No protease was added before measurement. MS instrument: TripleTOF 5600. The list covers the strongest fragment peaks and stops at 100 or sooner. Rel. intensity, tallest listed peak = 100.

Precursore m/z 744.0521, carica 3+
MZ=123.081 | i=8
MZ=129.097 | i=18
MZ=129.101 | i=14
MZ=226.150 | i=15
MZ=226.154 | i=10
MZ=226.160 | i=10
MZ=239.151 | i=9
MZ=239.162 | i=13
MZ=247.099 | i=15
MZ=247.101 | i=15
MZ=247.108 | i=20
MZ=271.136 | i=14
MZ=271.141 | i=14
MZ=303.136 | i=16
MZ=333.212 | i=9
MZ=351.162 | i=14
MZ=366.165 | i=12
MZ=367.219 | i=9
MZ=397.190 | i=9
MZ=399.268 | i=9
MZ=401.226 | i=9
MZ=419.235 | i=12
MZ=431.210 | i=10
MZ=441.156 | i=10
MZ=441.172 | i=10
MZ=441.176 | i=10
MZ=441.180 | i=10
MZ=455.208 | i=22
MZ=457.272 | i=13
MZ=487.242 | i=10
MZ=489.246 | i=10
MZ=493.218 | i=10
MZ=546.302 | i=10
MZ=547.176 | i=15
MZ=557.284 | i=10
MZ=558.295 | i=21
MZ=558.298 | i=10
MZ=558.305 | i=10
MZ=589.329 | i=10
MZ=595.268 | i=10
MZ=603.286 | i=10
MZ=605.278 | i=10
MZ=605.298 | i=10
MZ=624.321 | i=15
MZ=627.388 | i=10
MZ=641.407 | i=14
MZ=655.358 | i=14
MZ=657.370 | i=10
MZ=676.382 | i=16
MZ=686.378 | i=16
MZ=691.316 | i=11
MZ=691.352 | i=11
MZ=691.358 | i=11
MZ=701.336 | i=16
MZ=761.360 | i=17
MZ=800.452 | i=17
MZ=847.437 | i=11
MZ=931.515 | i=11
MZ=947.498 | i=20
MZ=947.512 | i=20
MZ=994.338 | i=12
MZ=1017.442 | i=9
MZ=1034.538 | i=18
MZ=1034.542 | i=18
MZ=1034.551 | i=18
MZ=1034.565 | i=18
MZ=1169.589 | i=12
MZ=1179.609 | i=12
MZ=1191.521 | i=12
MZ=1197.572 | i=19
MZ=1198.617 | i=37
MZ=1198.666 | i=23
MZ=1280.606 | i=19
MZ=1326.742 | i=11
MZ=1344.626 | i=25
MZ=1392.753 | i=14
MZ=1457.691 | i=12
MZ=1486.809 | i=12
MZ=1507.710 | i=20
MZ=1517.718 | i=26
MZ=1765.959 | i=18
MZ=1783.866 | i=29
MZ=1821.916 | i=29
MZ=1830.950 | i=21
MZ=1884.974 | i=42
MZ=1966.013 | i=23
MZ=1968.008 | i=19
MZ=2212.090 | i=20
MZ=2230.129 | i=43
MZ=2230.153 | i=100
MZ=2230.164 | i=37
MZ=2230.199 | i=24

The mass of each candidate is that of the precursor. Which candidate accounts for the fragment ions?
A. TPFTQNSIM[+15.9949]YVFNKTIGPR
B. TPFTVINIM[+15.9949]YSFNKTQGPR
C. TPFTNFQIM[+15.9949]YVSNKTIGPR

Choose B, TPFTVINIM[+15.9949]YSFNKTQGPR. Matched b and y ion counts: 2 for A, 11 for B and 2 for C.

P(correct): 0.99
Identified fragments:
ion	m/z
y5-NH3++	271.141
b5+	546.302
y5+	558.298
y6+	686.378
y7+	800.452
y8+	947.512
y9+	1034.538
b10-NH3+	1179.609
y10+	1197.572
y11+	1344.626
y12+	1457.691
y15-H2O+	1765.959
y15+	1783.866
y16+	1884.974
y17-CH4SO+	1968.008
prec+	2230.129